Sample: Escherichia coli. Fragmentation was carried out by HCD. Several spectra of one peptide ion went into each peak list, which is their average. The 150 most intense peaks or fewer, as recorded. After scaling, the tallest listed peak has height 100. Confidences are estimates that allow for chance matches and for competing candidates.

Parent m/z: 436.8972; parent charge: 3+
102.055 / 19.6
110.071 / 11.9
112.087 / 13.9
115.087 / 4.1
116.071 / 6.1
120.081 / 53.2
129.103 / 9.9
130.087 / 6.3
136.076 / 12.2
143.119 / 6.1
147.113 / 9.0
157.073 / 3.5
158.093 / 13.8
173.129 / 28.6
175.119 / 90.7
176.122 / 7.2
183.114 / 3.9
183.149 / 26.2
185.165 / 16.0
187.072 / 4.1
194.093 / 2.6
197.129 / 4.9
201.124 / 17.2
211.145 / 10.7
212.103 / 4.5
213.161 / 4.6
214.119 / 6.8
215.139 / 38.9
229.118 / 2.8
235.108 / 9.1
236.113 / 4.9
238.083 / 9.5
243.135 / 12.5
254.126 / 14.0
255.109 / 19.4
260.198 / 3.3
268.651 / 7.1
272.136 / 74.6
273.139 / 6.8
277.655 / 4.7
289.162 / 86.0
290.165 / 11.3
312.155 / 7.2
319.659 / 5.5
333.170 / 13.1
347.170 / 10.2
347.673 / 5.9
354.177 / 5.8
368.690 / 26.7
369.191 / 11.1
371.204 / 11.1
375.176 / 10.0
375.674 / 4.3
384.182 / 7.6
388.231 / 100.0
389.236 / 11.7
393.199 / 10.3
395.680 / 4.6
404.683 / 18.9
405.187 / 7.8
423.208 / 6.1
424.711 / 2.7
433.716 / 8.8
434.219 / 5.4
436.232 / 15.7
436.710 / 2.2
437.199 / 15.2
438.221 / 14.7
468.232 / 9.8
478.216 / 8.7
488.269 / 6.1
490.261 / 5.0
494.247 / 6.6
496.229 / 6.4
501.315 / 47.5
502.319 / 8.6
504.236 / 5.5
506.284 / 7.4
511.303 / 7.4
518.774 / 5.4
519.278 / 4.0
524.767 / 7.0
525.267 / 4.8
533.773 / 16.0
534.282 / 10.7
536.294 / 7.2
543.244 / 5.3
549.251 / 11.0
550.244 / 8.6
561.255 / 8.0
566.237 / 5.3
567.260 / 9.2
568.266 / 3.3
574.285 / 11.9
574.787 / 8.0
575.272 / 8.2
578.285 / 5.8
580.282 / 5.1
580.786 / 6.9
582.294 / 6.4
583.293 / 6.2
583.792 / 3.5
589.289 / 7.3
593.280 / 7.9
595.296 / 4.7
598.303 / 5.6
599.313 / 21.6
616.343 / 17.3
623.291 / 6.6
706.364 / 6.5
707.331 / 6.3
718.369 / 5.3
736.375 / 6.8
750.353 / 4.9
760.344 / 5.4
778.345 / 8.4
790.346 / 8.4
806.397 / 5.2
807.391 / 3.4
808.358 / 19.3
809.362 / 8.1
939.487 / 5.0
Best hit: LESLVEDLVNR with a sodium ion in place of a proton (+21.982 Da); the site is not settled, firm, 99%
From protein: Chaperone protein DnaK (dnaK, P0A6Y8)
Identified fragments:
175.119,y1
289.162,y2
388.231,y3
501.315,y4
616.343,y5
384.182,y6^2
433.716,y7^2
490.261,y8^2
533.773,y9^2
598.303,y10^2
243.135,b2
808.358,b7
158.093,y1-17
272.136,y2-17
371.204,y3-17
599.313,y5-17
750.353,y6-17
375.176,y6-18^2
424.711,y7-18^2
524.767,y9-18^2
589.289,y10-18^2
312.155,b3-18
790.346,b7-18
215.139,a2
173.129,internal SL-28
183.114,internal SL-18
185.165,internal LV-28
201.124,internal SL
213.161,internal LV
214.119,internal VN
229.118,internal DL
102.055,imm. E
112.087,imm. R-17
176.122,y1 13C
273.139,y2-17 13C
290.165,y2 13C
375.674,y6-18^2 13C
389.236,y3 13C
434.219,y7^2 13C
502.319,y4 13C
525.267,y9-18^2 13C
534.282,y9^2 13C
809.362,b7 13C